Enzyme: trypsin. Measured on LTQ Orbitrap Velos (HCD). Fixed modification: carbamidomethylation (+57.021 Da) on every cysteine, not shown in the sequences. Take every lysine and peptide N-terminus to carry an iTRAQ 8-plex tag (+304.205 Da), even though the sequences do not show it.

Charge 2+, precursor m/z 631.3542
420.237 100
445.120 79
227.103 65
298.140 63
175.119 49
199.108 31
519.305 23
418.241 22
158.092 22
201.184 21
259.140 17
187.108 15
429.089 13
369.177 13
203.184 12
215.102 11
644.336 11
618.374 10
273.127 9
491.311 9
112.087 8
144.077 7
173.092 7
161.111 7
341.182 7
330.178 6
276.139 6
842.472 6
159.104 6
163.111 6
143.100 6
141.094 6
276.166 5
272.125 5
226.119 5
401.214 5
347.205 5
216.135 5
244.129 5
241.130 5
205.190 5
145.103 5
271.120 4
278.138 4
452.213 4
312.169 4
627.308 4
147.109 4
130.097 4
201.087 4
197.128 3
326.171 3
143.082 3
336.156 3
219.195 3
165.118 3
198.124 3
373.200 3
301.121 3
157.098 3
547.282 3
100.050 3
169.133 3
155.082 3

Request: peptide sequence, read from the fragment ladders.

Neutral precursor mass: 1260.694 Da, from m/z 631.3542 at charge 2+.

Take water plus a proton (19.018) as the start and read the y series from the C-terminus:
y1 175.119: +156.101 = R
y2 276.166: +101.047 = T
y3 347.205: +71.039 = A
y4 418.241: +71.036 = A
y5 547.282: +129.041 = E
y6 644.336: +97.054 = P
y8 842.472: +198.136 = a gap consistent with V + V
From the final y ion to the whole peptide (MH+): 419.23 = D with the terminal +304.21

Series: b; read from: N-terminus; start: a proton (1.007):
b1 420.237: +419.230 = D with the terminal +304.21
b2 519.305: +99.068 = V
b3 618.374: +99.069 = V

The assignment is DVVPEAATR, and calculation gives its mass as 1260.698 Da.

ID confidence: 0.99
Peak labels: 175.119 [y1], 276.166 [y2], 347.205 [y3], 418.241 [y4], 547.282 [y5], 644.336 [y6], 842.472 [y8], 420.237 [b1], 519.305 [b2], 618.374 [b3], 158.092 [y1-17], 259.140 [y2-17], 330.178 [y3-17], 401.214 [y4-17], 627.308 [y6-17], 491.311 [a2], 226.119 [int(AAT-18)], 244.129 [int(AAT)], 272.125 [int(EAA)], 298.140 [int(PEA)], 326.171 [int(VPE)], 369.177 [int(PEAA)], 112.087 [immonium R-17]